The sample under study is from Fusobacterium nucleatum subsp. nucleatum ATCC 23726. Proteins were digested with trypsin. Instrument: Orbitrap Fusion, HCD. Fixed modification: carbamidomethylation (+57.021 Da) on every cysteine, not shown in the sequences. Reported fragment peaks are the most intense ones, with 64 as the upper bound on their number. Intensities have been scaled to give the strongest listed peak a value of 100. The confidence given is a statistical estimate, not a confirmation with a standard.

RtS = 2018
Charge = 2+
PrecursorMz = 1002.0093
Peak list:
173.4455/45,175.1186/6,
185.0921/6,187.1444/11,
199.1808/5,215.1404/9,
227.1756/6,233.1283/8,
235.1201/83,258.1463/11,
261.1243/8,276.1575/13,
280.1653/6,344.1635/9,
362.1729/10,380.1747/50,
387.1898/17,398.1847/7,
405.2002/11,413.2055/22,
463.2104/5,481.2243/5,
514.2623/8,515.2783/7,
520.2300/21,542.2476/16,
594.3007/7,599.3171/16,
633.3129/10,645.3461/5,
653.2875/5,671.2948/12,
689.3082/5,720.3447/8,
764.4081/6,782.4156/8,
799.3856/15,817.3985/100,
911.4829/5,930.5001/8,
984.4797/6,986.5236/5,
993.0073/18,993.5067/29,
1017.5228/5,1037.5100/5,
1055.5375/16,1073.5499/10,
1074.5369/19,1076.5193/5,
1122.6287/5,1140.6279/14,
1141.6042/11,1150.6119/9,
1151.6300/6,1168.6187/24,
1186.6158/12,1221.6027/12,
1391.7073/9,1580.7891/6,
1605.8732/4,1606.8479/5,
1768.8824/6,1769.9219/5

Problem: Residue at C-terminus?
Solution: Lysine, i.e. K.

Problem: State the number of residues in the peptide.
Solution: Residues: 18.

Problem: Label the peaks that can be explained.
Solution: 276.1575 = y2, 405.2002 = y3, 520.2300 = y4, 633.3129 = y5, 720.3447 = y6, 817.3985 = y7, 1017.5228 = y9, 1074.5369 = y10, 1221.6027 = y11, 1391.7073 = y13, 235.1201 = b2, 398.1847 = b3, 782.4156 = b7, 986.5236 = b9, 1073.5499 = b10, 1186.6158 = b11, 258.1463 = y2-H2O, 387.1898 = y3-H2O, 799.3856 = y7-H2O, 380.1747 = b3-H2O, 481.2243 = b4-H2O, 594.3007 = b5-H2O, 764.4081 = b7-H2O, 911.4829 = b8-H2O, 1055.5375 = b10-H2O, 1168.6187 = b11-H2O, 993.0073 = p-H2O 2+, 993.5067 = p-NH3 2+, 185.0921 = PS internal, 187.1444 = TL-CO internal, 215.1404 = TL internal, 233.1283 = PY-CO internal, 261.1243 = PY internal, 344.1635 = PYT-H2O internal, 362.1729 = PYT internal, 413.2055 = PSLD internal, 542.2476 = PSLDE internal, 671.2948 = PSLDEE internal

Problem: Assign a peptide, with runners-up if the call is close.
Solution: HPYTLGLFGSIPSLDEEK
Confidence: high, 99%

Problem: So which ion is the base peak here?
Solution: m/z 817.3985 is due to y7, that is, the last 7 residues (PSLDEEK), charge 1+.

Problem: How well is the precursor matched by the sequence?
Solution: Using the theoretical m/z of 1002.0097, one obtains an error of -0.4 ppm.